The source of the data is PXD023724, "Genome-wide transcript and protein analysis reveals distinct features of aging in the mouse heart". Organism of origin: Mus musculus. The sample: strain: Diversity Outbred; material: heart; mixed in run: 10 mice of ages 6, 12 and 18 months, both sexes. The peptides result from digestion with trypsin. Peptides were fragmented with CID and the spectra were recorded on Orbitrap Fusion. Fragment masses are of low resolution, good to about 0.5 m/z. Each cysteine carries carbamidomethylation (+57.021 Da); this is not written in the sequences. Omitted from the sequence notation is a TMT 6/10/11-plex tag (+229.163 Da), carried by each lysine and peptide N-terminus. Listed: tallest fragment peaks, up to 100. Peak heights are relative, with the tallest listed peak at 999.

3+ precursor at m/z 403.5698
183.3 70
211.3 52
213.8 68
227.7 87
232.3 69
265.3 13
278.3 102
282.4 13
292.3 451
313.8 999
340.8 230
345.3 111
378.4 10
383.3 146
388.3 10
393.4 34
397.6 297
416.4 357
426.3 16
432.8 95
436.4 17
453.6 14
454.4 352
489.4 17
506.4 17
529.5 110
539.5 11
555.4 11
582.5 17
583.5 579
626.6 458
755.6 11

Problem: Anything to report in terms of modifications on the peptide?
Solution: None to report.

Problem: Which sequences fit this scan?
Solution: SHEPLALGR - 0.99

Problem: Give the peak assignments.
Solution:
y6^2 313.8
b3 583.5
y6 626.6
b3^2 292.3
y4 416.4
b2 454.4
b4^2 340.8
y3 345.3
y5 529.5
b6^2 432.8
b2^2 227.7
y2 232.3
y7 755.6

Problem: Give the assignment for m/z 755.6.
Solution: The ion y7 accounts for m/z 755.6: the last 7 residues (EPLALGR), charge 1+.

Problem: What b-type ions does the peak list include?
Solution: b2, b3, b4 and b6.

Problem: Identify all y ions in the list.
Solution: y2, y3, y4, y5, y6 and y7.